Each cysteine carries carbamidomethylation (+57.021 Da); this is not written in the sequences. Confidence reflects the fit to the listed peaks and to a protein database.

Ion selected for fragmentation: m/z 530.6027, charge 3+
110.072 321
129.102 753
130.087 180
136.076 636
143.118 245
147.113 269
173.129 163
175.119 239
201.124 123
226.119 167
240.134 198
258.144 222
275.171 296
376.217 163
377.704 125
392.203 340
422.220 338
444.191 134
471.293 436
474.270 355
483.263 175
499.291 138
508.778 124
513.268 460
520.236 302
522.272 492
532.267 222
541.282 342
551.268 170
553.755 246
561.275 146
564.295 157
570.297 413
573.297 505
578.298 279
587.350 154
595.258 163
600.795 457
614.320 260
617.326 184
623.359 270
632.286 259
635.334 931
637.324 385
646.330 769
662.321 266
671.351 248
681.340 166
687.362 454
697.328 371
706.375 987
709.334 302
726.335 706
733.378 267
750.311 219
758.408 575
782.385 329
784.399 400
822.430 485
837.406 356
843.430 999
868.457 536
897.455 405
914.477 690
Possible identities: {"QGLM[+15.9949]TTVHASTATQK": "99%"}
PTMs: oxidation on M4; Mass error: -1.0 ppm; Matched intensity: 32%; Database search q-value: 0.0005; Stretches of unproven order: Q1-T5, T6-V7, S10-A12
Peak annotations: 110.072 -> immonium H, 129.102 -> y1-18, 130.087 -> y1-17, 147.113 -> y1, 258.144 -> y2-17, 275.171 -> y2, 376.217 -> y3, 422.220 -> y8^2+, 513.268 -> y10-18^2+, 522.272 -> y10^2+, 564.295 -> y11-17^2+, 617.326 -> y6-18, 635.334 -> y6, 637.324 -> y12-18^2+, 706.375 -> y7, 843.430 -> y8

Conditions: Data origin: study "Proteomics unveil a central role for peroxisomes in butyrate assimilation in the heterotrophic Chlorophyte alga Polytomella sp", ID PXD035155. Taxon: Polytomella sp. SAG 198.80. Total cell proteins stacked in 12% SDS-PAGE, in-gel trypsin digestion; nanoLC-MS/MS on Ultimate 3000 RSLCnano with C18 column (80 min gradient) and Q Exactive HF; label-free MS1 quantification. Sample details: strain: SAG 198.80; material: cells; medium: HAP medium with acetate (1 gC/L); time: exponential growth phase. The enzyme used for digestion was trypsin. The instrument used was Q Exactive HF.